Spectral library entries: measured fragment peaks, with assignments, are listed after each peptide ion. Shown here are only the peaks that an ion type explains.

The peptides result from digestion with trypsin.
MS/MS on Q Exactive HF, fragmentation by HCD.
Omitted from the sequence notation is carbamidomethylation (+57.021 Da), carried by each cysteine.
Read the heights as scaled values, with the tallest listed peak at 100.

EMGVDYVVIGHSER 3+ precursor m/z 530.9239
(129.102, 62.5) (int(GV-CO))
(136.076, 21.8) (immonium Y)
(157.097, 19.1) (int(GV))
(175.119, 4.8) (y1)
(233.096, 34.1) (a2)
(235.144, 7.8) (int(YV-CO))
(243.080, 22.1) (b2-H2O)
(251.102, 32.4) (int(DY-CO))
(261.089, 4.0) (b2)
(263.140, 15.7) (int(YV))
(272.126, 27.1) (int(GVD))
(279.097, 56.9) (int(DY))
(293.143, 6.2) (y5^2+)
(300.100, 6.1) (b3-H2O)
(349.682, 7.6) (y6^2+)
(378.166, 51.6) (int(VDY))
(391.192, 8.3) (y3)
(399.168, 6.7) (b4-H2O)
(399.218, 19.2) (y7^2+)
(435.186, 13.9) (int(GVDY))
(448.751, 17.1) (y8^2+)
(477.234, 14.1) (int(VDYV))
(528.252, 19.8) (y4)
(585.272, 100.0) (y5)
(587.793, 31.4) (y10^2+)
(665.838, 4.9) (y12^2+)
(698.358, 81.0) (y6)
(797.426, 80.6) (y7)
(896.494, 28.1) (y8)
Confidence in the match: 0.99

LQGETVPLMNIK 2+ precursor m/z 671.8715
(101.071, 9.1) (immonium Q)
(129.102, 12.0) (y1-H2O)
(147.113, 11.7) (y1)
(211.142, 6.1) (int(PL))
(225.123, 23.0) (b2-NH3)
(228.134, 23.2) (int(NI))
(242.149, 56.2) (b2)
(299.172, 8.9) (b3)
(374.240, 9.1) (y3)
(715.417, 100.0) (y6)
(915.530, 12.1) (y8)
(1101.598, 81.8) (y10)
Confidence in the match: 0.99

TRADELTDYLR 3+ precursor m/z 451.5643
(102.055, 6.8) (immonium E)
(136.076, 27.7) (immonium Y)
(175.119, 48.8) (y1)
(187.144, 21.4) (int(LT-CO))
(215.139, 5.8) (int(LT))
(217.082, 7.9) (int(TD))
(271.177, 6.5) (y2-NH3)
(288.202, 14.2) (y2)
(444.220, 38.8) (b4)
(545.267, 8.8) (a5)
(566.293, 72.1) (y4)
(573.262, 100.0) (b5)
(658.352, 8.9) (a6)
(667.342, 56.9) (y5)
(686.346, 33.3) (b6)
Confidence in the match: 0.99

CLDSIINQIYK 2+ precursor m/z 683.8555
(129.102, 6.7) (y1-H2O)
(133.043, 14.2) (a1)
(136.076, 3.5) (immonium Y)
(147.113, 11.4) (y1)
(173.128, 20.7) (int(SI-CO))
(201.122, 10.7) (int(SI))
(246.127, 100.0) (a2)
(274.121, 26.6) (b2)
(310.174, 17.4) (y2)
(356.192, 4.4) (int(INQ))
(389.146, 21.9) (b3)
(423.257, 3.6) (y3)
(458.171, 6.8) (b4-H2O)
(476.184, 6.1) (b4)
(665.362, 14.2) (y5)
(778.453, 24.8) (y6)
(891.529, 6.1) (y7)
(978.550, 17.3) (y8)
(1093.589, 45.3) (y9)
Confidence in the match: 0.99